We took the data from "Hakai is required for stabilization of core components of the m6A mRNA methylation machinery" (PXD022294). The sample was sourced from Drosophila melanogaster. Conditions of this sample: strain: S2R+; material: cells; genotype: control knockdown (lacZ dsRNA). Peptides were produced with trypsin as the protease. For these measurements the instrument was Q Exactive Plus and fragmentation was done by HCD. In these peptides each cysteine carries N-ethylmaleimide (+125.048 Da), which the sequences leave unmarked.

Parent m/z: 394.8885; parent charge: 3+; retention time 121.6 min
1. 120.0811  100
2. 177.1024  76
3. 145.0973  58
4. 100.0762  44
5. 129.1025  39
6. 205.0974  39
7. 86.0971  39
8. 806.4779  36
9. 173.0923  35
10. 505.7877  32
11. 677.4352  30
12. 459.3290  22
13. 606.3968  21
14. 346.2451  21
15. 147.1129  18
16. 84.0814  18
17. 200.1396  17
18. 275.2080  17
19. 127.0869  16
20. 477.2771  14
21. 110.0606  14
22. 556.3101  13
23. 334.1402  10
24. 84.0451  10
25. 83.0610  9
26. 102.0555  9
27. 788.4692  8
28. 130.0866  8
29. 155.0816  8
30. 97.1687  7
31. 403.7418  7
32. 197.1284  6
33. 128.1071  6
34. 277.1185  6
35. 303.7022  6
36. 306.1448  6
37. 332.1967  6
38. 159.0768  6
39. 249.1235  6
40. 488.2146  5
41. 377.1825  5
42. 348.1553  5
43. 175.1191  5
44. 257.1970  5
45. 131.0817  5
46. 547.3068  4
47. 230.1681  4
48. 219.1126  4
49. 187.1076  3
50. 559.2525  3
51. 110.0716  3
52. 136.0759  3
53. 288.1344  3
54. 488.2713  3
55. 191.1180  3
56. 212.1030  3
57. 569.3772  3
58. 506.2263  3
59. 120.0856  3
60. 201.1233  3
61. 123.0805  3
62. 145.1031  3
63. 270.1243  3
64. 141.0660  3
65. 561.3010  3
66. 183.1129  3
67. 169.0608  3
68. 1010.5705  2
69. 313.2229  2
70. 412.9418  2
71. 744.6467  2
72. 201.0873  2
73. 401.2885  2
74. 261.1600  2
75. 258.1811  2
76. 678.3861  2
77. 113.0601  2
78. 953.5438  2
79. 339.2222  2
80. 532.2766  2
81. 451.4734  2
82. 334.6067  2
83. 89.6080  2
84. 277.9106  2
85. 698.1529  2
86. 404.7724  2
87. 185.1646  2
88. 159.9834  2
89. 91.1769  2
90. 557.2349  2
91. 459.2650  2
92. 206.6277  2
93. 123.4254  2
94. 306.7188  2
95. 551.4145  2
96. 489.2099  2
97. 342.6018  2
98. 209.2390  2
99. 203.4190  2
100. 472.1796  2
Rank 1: ATGFEAFLAKK (99%)
Chemical formula: C56H87N13O15
Precursor mass error: -0.7 ppm
Matched intensity: 81%
Backbone bonds with an ion: 10 of 10
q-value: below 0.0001
From protein: 2-oxoglutarate dehydrogenase, mitochondrial (Ogdh1, A8JNU6)
Location: 256-266
Taxon: Drosophila melanogaster
Precursor neutral mass: 1181.644 Da
Order not shown by the fragments: none
Assignments:
| m/z | ion |
|---|---|
| 147.1129 | y1 |
| 275.2080 | y2 |
| 346.2451 | y3 |
| 459.3290 | y4 |
| 230.1681 | y4^2 |
| 606.3968 | y5 |
| 303.7022 | y5^2 |
| 677.4352 | y6 |
| 339.2222 | y6^2 |
| 806.4779 | y7 |
| 403.7418 | y7^2 |
| 953.5438 | y8 |
| 477.2771 | y8^2 |
| 1010.5705 | y9 |
| 505.7877 | y9^2 |
| 556.3101 | y10^2 |
| 173.0923 | b2 |
| 377.1825 | b4 |
| 506.2263 | b5 |
| 129.1025 | y1-H2O |
| 130.0866 | y1-NH3 |
| 257.1970 | y2-H2O |
| 258.1811 | y2-NH3 |
| 788.4692 | y7-H2O |
| 547.3068 | y10-H2O^2 |
| 155.0816 | b2-H2O |
| 212.1030 | b3-H2O |
| 488.2146 | b5-H2O |
| 559.2525 | b6-H2O |
| 145.0973 | a2 |
| 131.0817 | int. TG-CO |
| 141.0660 | int. TG-H2O |
| 159.0768 | int. TG |
| 177.1024 | int. GF-CO |
| 191.1180 | int. AF-CO |
| 200.1396 | int. AK |
| 201.0873 | int. EA |
| 205.0974 | int. GF |
| 219.1126 | int. AF |
| 249.1235 | int. FE-CO |
| 261.1600 | int. FL |
| 277.1185 | int. FE |
| 288.1344 | int. TGF-H2O |
| 306.1448 | int. TGF |
| 313.2229 | int. LAK |
| 332.1967 | int. AFL |
| 334.1402 | int. GFE |
| 348.1553 | int. FEA |
| 84.0451 | imm E-H2O |
| 84.0814 | imm K-NH3 |
| 86.0971 | imm L/I |
| 102.0555 | imm E |
| 120.0811 | imm F |